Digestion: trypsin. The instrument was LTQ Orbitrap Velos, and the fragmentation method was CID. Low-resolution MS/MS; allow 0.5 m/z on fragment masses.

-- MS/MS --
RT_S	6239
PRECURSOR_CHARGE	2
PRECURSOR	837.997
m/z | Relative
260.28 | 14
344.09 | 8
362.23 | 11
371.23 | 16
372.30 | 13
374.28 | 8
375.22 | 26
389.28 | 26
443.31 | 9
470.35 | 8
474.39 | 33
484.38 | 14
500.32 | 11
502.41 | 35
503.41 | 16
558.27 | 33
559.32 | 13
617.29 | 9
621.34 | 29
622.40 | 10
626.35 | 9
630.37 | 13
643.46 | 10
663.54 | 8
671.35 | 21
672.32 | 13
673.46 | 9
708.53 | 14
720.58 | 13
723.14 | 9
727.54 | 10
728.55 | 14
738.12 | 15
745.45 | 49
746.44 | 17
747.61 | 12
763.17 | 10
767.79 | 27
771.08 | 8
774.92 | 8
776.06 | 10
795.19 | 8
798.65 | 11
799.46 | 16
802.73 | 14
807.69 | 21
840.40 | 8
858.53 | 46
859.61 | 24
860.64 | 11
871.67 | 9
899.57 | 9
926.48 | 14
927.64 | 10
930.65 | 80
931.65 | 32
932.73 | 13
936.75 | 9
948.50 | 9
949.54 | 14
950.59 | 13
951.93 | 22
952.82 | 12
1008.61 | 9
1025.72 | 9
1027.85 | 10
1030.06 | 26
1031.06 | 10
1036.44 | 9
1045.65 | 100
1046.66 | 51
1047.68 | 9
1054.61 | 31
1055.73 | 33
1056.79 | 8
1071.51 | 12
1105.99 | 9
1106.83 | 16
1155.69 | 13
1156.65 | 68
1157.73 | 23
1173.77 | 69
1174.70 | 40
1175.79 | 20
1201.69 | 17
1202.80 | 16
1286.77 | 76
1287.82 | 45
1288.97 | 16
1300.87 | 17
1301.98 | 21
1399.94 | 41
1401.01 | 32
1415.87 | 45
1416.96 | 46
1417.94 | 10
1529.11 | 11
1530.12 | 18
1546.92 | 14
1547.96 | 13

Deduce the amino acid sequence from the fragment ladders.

At charge 2+, a precursor m/z of 837.997 gives a neutral mass of 1673.979 Da.

From the C-terminus, the y series, with water plus one proton (19.018) as its origin:
y2 260.28: +241.26 = a gap consistent with K/Q + L/I
y3 375.22: +114.94 = D
y4 474.39: +99.17 = V
y5 621.34: +146.95 = F
y6 720.58: +99.24 = V
y8 930.65: +210.07 = a gap consistent with L/I + P
y9 1045.65: +115.00 = D
y10 1173.77: +128.12 = K/Q
y11 1286.77: +113.00 = L/I
y12 1399.94: +113.17 = L/I
y13 1546.92: +146.98 = F
Step from the final y ion to the whole peptide (MH+): 128.07 = K/Q

The b series is read from the N-terminus and starts from a proton (1.007):
b? 389.28: +388.27 = a gap, left open
b? 502.41: +113.13 = L/I
b? 630.37: +127.96 = K/Q
b? 745.45: +115.08 = D
b? 858.53: +113.08 = L/I
b? 1054.61: +196.08 = a gap consistent with P + V
b? 1201.69: +147.08 = F
b? 1300.87: +99.18 = V
b? 1415.87: +115.00 = D
MH+ - H2O - last b ion: 241.11 = a gap consistent with K/Q + L/I

Joining the ladders at b 858.53 and y 720.58: 96.88 = P

What the steps support is (K/Q)FLL(K/Q)DLPVFVD[gap 241.26]; they leave the rest open. Leu and Ile weigh the same, so both are written L.

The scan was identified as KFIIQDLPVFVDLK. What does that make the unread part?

The gap of 241.26 is LK, calculated 241.179.
Whole peptide: calculated 1673.976 Da, measured 1673.979.

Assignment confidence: 99%
Peak labels: 1045.65 = y9, 930.65 = y8, 1286.77 = y11, 1173.77 = y10, 1156.65 = y10-NH3, 1046.66 = y9 isotope, 745.45 = b6, 858.53 = b7, 1416.96 = b12 isotope, 1415.87 = b12, 1287.82 = y11 isotope, 1399.94 = y12, 1174.70 = y10 isotope, 502.41 = b4, 474.39 = y4, 931.65 = y8 isotope, 1401.01 = y12 isotope, 1054.61 = b9, 621.34 = y5, 375.22 = y3, 389.28 = b3, 859.61 = b7 isotope, 1157.73 = y10-NH3 isotope, 1300.87 = b11, 1201.69 = b10, 746.44 = b6 isotope, 1202.80 = b10 isotope, 371.23 = b3-H2O, 503.41 = b4 isotope, 1546.92 = y13, 484.38 = b4-H2O, 260.28 = y2, 1547.96 = y13 isotope, 1155.69 = y10-H2O, 630.37 = b5, 720.58 = y6, 622.40 = y5 isotope, 727.54 = b6-H2O